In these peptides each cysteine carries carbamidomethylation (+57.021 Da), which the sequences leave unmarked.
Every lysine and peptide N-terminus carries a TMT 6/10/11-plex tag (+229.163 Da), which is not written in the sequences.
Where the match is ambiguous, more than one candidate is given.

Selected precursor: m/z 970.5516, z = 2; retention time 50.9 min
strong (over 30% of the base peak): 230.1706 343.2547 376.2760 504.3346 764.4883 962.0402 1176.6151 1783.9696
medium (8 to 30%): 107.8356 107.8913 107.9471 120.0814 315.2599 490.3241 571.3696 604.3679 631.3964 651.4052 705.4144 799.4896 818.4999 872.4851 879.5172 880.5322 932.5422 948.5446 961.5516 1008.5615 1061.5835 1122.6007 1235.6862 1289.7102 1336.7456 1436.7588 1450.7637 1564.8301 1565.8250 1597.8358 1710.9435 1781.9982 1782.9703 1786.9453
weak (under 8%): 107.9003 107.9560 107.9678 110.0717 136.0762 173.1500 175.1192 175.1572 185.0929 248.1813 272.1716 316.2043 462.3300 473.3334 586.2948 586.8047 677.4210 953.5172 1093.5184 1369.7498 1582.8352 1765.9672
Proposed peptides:
- LFNTLNEDLFQK [0.99]
Monoisotopic mass: 1939.0821 Da
Error: +3.4 ppm
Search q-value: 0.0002
Protein match: Heat shock 70 kDa protein 13 (Hspa13, O35162)
Position in protein: 369-380
Neutral mass: 1939.089 Da
Residues whose order the peaks leave open: none
Labelled peaks: 230.1706 [tag ion]; 962.0402 [p-NH3²⁺]; 343.2547 [b1]; 376.2760 [y1]; 764.4883 [y4]; 1176.6151 [b8]; 504.3346 [y2]; 490.3241 [b2]; 1122.6007 [y7]; 315.2599 [a1]; 705.4144 [b4]; 604.3679 [b3]; 651.4052 [y3]; 818.4999 [b5]; 1597.8358 [y11]; 879.5172 [y5]; 1235.6862 [y8]; 961.5516 [p-H2O²⁺]; 932.5422 [b6]; 120.0814 [imm F]; 1450.7637 [y10]; 1289.7102 [b9]; 1061.5835 [b7]; 1008.5615 [y6]; 1436.7588 [b10]; 1336.7456 [y9]; 1565.8250 [b11 isotope]; 1564.8301 [b11]; 677.4210 [a4]; 462.3300 [a2]

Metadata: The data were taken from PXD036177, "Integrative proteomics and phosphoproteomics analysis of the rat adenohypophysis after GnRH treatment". The sample was prepared from Rattus norvegicus. Recorded for this sample: material: adenohypophysis; multiplexed conditions: negative control and GnRH (gonadorelin) treated. Protease: trypsin. MS2 spectra: HCD, acquired on Q Exactive HF.